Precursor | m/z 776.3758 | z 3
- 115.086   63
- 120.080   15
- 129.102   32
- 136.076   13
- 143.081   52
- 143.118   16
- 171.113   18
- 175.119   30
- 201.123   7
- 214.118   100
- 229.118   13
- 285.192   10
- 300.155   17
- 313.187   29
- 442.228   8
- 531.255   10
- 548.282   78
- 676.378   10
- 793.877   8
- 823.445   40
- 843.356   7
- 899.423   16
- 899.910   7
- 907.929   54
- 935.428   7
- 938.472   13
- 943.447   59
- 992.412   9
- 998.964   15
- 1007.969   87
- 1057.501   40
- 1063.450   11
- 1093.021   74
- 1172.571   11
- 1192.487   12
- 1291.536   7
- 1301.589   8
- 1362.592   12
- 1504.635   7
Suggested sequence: [+43.0058]-VAVEAPMREEYADFKPFER
Confidence in the match: secure, 99%
Modified residues: carbamylation on the N-terminus
Precursor error: +0.2 ppm
Share of listed intensity explained: 89%
Taxon: Homo sapiens
Fragment assignments: a1 = 115.086, imm F = 120.080, imm Y = 136.076, b1 = 143.081, internal AV-CO = 143.118, internal AV = 171.113, y1 = 175.119, internal VE-CO = 201.123, b2 = 214.118, internal VE = 229.118, a3 = 285.192, internal AVE = 300.155, b3 = 313.187, b4 = 442.228, y4-NH3 = 531.255, y4 = 548.282, y5 = 676.378, y12++ = 793.877, y6 = 823.445, y14-NH3++ = 899.423, y14++ = 907.929, y7 = 938.472, y15++ = 943.447, y16-H2O++ = 998.964, y16++ = 1007.969, y17++ = 1057.501, y18++ = 1093.021, y9 = 1172.571, b11-NH3 = 1301.589

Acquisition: Material from Homo sapiens was analysed. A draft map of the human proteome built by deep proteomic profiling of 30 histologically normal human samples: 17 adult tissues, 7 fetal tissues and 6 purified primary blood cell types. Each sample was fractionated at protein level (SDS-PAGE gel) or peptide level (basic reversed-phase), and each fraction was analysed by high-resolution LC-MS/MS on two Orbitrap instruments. Sample details: clinical group: histologically normal; time: adult; material: spinal cord; extract: basic reversed-phase peptide fractionation; method: basic reversed-phase fractionation, LTQ Orbitrap Elite; fraction: 09. Enzyme: trypsin. Note that fragmentation was by HCD.